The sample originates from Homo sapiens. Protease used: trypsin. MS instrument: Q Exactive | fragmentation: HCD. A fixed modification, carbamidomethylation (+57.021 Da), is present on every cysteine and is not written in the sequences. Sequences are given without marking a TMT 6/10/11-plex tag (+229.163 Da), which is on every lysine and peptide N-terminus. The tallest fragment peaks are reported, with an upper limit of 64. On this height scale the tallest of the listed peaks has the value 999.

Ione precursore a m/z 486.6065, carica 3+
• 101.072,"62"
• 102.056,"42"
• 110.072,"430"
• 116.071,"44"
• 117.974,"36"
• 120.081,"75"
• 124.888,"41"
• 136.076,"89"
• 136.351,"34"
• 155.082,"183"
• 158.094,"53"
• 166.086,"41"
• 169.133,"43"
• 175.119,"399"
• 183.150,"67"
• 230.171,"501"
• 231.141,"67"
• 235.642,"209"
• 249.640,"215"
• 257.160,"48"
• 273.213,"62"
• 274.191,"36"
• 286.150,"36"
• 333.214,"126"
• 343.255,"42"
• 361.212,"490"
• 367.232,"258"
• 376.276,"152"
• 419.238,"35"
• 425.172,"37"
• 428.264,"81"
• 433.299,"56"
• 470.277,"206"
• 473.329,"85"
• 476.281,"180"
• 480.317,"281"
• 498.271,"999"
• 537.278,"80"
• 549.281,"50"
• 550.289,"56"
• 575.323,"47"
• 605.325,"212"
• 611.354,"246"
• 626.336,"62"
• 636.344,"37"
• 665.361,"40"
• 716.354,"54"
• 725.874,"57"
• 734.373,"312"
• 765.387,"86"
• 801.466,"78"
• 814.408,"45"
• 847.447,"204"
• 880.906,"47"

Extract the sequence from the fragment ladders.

The precursor's neutral mass is 1456.798 Da, given m/z 486.6065 and charge 3+.

Take water plus a proton (19.018) as the start and read the y series from the C-terminus:
y1 175.119: +156.101 = R
y2 274.191: +99.072 = V
y4 476.281: +202.090 = a gap, perhaps A + M, or T + T
y5 605.325: +129.044 = E
y6 734.373: +129.048 = E
y7 847.447: +113.074 = L/I
Going from the last y ion to the whole peptide (MH+): 610.36 = a gap, left open

b series, read from the N-terminus, beginning at a proton (1.007):
b1 361.212: +360.205 = M with the terminal +229.16
b2 498.271: +137.059 = H
b3 611.354: +113.083 = L/I

Reading, N- to C-terminus: MHLLEE{202.090}VR (unresolved stretches are given as masses). L stands for leucine or isoleucine, which have the same mass.

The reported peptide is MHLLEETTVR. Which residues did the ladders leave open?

202.090 = TT (calculated 202.095)
Its calculated mass is 1456.791 Da, and the precursor gives 1456.798.

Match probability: 99%
Annotated peaks: 175.119: y_1, 274.191: y_2, 476.281: y_4, 605.325: y_5, 734.373: y_6, 847.447: y_7, 361.212: b_1, 498.271: b_2, 249.640: b_2^2, 611.354: b_3, 158.094: y_1-17, 257.160: y_2-17, 716.354: y_6-18, 333.214: a_1, 470.277: a_2, 102.056: Imm-E, 110.072: Imm-H, 230.171: cleaved tag